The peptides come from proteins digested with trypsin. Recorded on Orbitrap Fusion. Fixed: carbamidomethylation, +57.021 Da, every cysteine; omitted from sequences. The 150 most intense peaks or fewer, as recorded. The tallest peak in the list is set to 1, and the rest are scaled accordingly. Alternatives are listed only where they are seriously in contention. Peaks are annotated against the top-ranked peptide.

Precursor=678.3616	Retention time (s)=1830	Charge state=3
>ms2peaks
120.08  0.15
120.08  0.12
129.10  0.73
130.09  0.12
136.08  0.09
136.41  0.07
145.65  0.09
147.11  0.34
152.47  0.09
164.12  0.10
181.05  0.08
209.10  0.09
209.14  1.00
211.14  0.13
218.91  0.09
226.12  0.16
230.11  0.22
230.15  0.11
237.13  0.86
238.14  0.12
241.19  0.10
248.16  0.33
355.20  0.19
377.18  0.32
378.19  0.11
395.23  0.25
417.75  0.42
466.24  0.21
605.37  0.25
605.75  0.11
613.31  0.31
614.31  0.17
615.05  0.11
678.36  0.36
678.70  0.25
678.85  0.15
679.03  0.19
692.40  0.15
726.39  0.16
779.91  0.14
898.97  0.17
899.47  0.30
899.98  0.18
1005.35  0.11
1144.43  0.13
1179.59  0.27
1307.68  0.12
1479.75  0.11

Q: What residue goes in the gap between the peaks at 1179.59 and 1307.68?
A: Gap of 128.09 observed, consistent with residue mass 128.09 for lysine (K).

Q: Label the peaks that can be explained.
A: 147.11 y1 | 248.16 y2 | 395.23 y3 | 605.37 y5 | 692.40 y6 | 1179.59 y10 | 1307.68 y11 | 898.97 y15++ | 237.13 b2 | 466.24 b4 | 613.31 b5 | 726.39 b6 | 129.10 y1-H2O | 130.09 y1-NH3 | 230.15 y2-H2O | 209.14 a2 | 678.36 parent+++ | 211.14 internal-PL | 230.11 internal-TQ | 377.18 internal-TQF | 120.08 immonium F | 238.14 b2 isotope | 378.19 internal-TQF isotope | 614.31 b5 isotope | 678.70 parent+++ isotope | 679.03 parent+++ 2nd isotope | 899.47 y15++ isotope | 899.98 y15++ 2nd isotope

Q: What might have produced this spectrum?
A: HVTQFIKDEDKSPLFTK, 99%